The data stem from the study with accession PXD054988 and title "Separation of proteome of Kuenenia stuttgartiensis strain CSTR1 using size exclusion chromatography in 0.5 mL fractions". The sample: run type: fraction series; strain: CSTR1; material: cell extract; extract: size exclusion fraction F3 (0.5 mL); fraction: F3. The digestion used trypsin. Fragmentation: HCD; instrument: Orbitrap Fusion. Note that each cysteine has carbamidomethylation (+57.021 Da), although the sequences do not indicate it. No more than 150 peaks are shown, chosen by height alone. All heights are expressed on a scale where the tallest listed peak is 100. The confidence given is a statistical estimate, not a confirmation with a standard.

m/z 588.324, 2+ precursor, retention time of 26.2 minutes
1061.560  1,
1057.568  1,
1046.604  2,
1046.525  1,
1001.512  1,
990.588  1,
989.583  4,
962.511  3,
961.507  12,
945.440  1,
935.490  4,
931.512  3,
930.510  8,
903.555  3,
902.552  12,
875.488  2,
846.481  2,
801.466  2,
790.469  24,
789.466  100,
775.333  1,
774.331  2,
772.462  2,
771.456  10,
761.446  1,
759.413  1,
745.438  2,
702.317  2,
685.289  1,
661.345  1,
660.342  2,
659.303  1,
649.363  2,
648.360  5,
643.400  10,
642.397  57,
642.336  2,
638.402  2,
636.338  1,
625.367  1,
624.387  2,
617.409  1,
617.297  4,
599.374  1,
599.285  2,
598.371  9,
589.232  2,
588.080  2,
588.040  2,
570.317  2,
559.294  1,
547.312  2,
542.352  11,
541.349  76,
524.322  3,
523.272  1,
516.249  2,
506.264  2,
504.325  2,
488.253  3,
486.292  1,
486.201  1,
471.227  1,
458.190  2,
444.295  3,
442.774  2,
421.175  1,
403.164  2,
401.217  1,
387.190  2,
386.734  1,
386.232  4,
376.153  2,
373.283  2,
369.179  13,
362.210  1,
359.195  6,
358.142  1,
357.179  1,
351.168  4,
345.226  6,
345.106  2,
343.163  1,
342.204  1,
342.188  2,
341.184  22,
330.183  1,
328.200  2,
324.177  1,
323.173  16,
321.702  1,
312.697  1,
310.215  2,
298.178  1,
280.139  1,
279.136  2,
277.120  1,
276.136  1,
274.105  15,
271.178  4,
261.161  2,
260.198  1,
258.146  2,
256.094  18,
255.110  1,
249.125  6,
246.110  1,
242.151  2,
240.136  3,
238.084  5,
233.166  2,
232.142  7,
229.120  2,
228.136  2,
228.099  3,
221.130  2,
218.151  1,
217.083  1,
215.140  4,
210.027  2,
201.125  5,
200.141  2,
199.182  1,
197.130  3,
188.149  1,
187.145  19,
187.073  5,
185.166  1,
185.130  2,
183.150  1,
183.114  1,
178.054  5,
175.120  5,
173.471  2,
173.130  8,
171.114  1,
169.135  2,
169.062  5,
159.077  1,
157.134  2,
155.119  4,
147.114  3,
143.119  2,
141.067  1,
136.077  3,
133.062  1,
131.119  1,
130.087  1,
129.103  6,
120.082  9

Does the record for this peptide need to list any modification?
No, there is none to report.

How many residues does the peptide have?
11 residues.

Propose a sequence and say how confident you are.
EGSIFTPVIGR
Certainty: firm

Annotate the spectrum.
120.082 (imm F), 143.119 (int(IG-CO)), 159.077 (a2), 169.062 (b2-H2O), 169.135 (int(PV-CO)), 171.114 (int(IG)), 173.130 (int(SI-CO)), 175.120 (y1), 183.114 (int(SI-H2O)), 187.073 (b2), 197.130 (int(PV)), 201.125 (int(SI)), 221.130 (int(FT-CO)), 232.142 (y2), 233.166 (int(IF-CO)), 240.136 (int(GSI-H2O)), 246.110 (a3), 249.125 (int(FT)), 256.094 (b3-H2O), 258.146 (int(GSI)), 261.161 (int(IF)), 271.178 (y5++), 274.105 (b3), 298.178 (int(TPV)), 310.215 (int(PVI)), 312.697 (y6-H2O++), 321.702 (y6++), 328.200 (y3-NH3), 345.226 (y3), 359.195 (a4), 362.210 (int(IFT)), 369.179 (b4-H2O), 386.232 (y7-H2O++), 386.734 (y7-H2O++ 13C), 387.190 (b4), 442.774 (y8-H2O++), 444.295 (y4), 486.292 (y9-H2O++), 516.249 (b5-H2O), 524.322 (y5-NH3), 541.349 (y5), 542.352 (y5 13C), 617.297 (b6-H2O), 624.387 (y6-H2O), 625.367 (y6-NH3), 642.397 (y6), 643.400 (y6 13C), 771.456 (y7-H2O), 772.462 (y7-H2O 13C), 789.466 (y7), 790.469 (y7 13C), 902.552 (y8), 903.555 (y8 13C), 989.583 (y9), 990.588 (y9 13C), 1046.604 (y10)

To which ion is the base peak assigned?
m/z 789.466 is identified as y7, representing the last 7 residues (FTPVIGR), charge 1+.